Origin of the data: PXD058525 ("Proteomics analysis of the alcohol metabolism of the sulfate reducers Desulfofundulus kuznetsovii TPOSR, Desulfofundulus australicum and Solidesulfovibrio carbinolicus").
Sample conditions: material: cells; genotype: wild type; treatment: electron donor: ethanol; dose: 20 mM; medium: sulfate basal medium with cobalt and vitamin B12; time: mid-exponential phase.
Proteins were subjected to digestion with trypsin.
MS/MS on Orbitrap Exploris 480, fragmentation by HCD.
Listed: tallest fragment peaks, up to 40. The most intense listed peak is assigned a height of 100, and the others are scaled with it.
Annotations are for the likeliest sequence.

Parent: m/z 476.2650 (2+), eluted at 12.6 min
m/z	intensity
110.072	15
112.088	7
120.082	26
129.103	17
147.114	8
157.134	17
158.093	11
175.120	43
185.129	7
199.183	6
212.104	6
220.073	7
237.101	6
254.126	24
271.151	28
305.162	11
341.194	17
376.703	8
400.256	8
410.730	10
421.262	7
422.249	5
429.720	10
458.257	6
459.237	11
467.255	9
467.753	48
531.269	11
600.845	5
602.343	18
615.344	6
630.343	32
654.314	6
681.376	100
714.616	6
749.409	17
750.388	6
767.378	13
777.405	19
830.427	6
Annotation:
112.09: R-NH3 immonium
120.08: F immonium
158.09: y(1)-NH3
175.12: y(1)
254.13: b(2)-NH3
271.15: b(2)
305.16: y(2)-NH3
341.19: y(5)^2
410.73: y(6)-NH3^2
421.26: y(3)
467.26: parent-H2O^2
467.75: parent-NH3^2
531.27: b(4)
602.34: a(5)
630.34: b(5)
681.38: y(5)
749.41: a(6)
777.41: b(6)
Possible identities:
- NRPYVFR | high, 85%
Monoisotopic mass: 950.5086 Da | Precursor mass error: +7.2 ppm | Intensity explained: 70% | Precursor neutral mass: 950.515 Da | Residues whose order the peaks leave open: N1-R2, P3-Y4